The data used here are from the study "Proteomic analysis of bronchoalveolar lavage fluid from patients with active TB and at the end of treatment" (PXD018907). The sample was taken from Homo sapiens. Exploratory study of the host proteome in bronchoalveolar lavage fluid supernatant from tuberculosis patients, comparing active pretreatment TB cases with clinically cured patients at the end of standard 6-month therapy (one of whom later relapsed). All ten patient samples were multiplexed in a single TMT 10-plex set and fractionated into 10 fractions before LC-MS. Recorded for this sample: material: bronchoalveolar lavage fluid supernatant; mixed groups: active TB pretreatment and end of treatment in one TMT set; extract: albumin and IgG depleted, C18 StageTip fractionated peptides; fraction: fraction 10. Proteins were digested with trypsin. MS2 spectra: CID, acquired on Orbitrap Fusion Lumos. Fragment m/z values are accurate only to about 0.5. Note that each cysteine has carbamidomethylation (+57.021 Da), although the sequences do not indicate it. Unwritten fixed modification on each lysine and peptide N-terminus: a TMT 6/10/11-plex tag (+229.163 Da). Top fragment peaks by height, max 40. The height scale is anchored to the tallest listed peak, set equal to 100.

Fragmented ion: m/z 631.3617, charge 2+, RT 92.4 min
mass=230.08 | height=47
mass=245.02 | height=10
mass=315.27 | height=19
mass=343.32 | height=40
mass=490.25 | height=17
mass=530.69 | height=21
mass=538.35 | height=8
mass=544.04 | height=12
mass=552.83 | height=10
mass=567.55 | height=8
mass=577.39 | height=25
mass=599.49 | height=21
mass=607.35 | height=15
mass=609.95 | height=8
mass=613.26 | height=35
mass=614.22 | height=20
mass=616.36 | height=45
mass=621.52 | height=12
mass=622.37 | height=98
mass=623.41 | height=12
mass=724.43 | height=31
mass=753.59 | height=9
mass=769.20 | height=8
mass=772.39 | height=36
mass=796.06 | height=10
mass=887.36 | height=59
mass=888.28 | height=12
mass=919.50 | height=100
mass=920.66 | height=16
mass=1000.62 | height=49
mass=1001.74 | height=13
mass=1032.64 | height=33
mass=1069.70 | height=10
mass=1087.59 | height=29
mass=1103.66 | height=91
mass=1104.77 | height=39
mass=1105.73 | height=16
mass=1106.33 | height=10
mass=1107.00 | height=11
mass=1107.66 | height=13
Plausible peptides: {"IFSFYLSR": "99%"}
PTMs: only the fixed ones | Elemental formula: C59[13C]4H93N12[15N]O14 | Monoisotopic mass: 1260.7069 Da | Mass error: +1.5 ppm | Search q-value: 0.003 | Measured neutral mass: 1260.709 Da | Termini: one end was not made by the enzyme
Annotated peaks: 538.35 [y(4)] | 772.39 [y(6)] | 919.50 [y(7)] | 490.25 [b(2)] | 577.39 [b(3)] | 724.43 [b(4)] | 887.36 [b(5)] | 1000.62 [b(6)] | 1087.59 [b(7)] | 315.27 [a(1)] | 343.32 [b(1) or y(5)^2] | 622.37 [precursor-H2O^2] | 888.28 [b(5) iso1] | 920.66 [y(7) iso1] | 1001.74 [b(6) iso1]